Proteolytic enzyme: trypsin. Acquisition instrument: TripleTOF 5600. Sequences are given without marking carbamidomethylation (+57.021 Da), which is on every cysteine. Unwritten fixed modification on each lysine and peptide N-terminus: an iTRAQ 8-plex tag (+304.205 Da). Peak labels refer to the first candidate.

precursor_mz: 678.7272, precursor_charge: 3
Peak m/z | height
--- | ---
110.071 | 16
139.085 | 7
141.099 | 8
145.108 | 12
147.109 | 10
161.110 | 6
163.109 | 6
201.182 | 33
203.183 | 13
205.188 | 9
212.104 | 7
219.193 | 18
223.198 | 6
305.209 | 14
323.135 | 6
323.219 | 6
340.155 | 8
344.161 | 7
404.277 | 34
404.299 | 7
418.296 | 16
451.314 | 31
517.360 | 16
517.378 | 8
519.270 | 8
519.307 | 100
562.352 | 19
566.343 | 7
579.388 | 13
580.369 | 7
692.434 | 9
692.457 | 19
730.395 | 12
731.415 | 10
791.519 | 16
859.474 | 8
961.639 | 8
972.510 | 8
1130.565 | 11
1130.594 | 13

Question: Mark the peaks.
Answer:
451.314  y1
579.388  y2
692.457  y3
791.519  y4
961.639  y6
404.277  b1
519.307  b2
730.395  b4
972.510  b6
1130.565  b8
562.352  y2-17
305.209  cleaved tag

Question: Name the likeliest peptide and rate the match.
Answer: VDPNQNTGIVIQK
Estimated confidence: 99%

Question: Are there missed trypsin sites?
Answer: None.

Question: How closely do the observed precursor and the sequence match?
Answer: Calculated m/z 678.7316 implies an error of -6.5 ppm.

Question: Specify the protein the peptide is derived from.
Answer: Pectinesterase (Ahy_A02g009573, A0A445EHF2), residues 472 to 484; number of other genes with the same peptide: 1.

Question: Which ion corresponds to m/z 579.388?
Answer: At m/z 579.388: y2, corresponding to the last 2 residues (QK), charge 1+.